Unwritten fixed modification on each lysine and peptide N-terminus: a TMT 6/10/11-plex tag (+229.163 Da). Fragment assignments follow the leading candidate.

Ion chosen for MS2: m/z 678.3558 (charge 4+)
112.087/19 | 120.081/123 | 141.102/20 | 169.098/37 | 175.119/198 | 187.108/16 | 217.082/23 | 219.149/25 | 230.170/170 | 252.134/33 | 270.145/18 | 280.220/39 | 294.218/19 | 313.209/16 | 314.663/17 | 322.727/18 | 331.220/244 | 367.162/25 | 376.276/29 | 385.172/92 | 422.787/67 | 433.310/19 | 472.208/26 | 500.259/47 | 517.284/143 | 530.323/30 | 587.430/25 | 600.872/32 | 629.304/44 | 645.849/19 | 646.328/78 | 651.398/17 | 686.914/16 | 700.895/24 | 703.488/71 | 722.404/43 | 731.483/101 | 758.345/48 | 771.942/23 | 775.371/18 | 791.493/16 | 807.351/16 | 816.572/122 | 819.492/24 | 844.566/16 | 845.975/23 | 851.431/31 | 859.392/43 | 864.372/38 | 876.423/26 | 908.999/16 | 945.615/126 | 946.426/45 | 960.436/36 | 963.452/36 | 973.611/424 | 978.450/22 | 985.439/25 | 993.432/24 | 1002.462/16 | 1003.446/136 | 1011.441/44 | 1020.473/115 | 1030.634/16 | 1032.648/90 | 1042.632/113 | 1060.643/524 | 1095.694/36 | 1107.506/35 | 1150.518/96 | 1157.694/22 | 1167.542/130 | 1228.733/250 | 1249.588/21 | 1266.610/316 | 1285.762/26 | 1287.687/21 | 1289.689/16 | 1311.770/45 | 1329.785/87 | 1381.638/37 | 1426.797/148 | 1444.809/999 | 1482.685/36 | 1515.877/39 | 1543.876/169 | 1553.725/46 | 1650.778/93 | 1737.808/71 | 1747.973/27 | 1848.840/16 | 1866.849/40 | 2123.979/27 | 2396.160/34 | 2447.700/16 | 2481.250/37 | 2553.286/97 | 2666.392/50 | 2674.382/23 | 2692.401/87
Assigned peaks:
m/z 175.119: y1 +R
m/z 331.220: y2 +R
m/z 517.284: y4 +GE
m/z 646.328: y5 +E
m/z 775.371: y6 +E
m/z 876.423: y7 +T
m/z 963.452: y8 +S
m/z 1020.473: y9 +G
m/z 1167.542: y10 +F
m/z 1266.610: y11 +V
m/z 1381.638: y12 +D
m/z 1482.685: y13 +T
m/z 1553.725: y14 +A
m/z 1650.778: y15 +P
m/z 1737.808: y16 +S
m/z 1866.849: y17 +E
m/z 2123.979: y20 +GSL
m/z 587.430: b1 +K
m/z 294.218: b1++
m/z 322.727: b2++ +G
m/z 731.483: b3 +S
m/z 844.566: b4 +L
m/z 422.787: b4++
m/z 973.611: b5 +E
m/z 1060.643: b6 +S
m/z 1157.694: b7 +P
m/z 1228.733: b8 +A
m/z 1329.785: b9 +T
m/z 1444.809: b10 +D
m/z 1543.876: b11 +V
m/z 845.975: b12++ +F
m/z 1747.973: b13 +G
m/z 313.209: y2-H2O
m/z 500.259: y4-NH3
m/z 629.304: y5-NH3
m/z 314.663: y5-H2O++
m/z 758.345: y6-NH3
m/z 859.392: y7-NH3
m/z 946.426: y8-NH3
m/z 1002.462: y9-H2O
m/z 1003.446: y9-NH3
m/z 1150.518: y10-NH3
m/z 1249.588: y11-NH3
m/z 1848.840: y17-H2O
m/z 1042.632: b6-H2O
m/z 1311.770: b9-H2O
m/z 1426.797: b10-H2O
m/z 908.999: b14-H2O++
m/z 703.488: a3
m/z 816.572: a4
m/z 945.615: a5
m/z 1032.648: a6
m/z 1515.877: a11
m/z 141.102: int PA-CO
m/z 169.098: int PA
m/z 217.082: int ES
m/z 252.134: int PAT-H2O
m/z 270.145: int PAT
m/z 385.172: int ESPA
m/z 112.087: Imm-R-NH3
m/z 120.081: Imm-F
m/z 230.170: intact tag
What it could be: {"KGSLESPATDVFGSTEEGERR": "99%"}
Mods: only the fixed ones
Elemental formula: C109[13C]8H190N30[15N]2O41
Calculated monoisotopic mass: 2709.3975 Da
Matched intensity: 84%
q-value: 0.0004
Organism: Canis lupus
Measured neutral mass: 2709.394 Da
Stretches of unproven order: G18-E19

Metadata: Material from Canis lupus familiaris was analysed. Peptides were generated by digestion with trypsin. For these measurements the instrument was Orbitrap Fusion Lumos.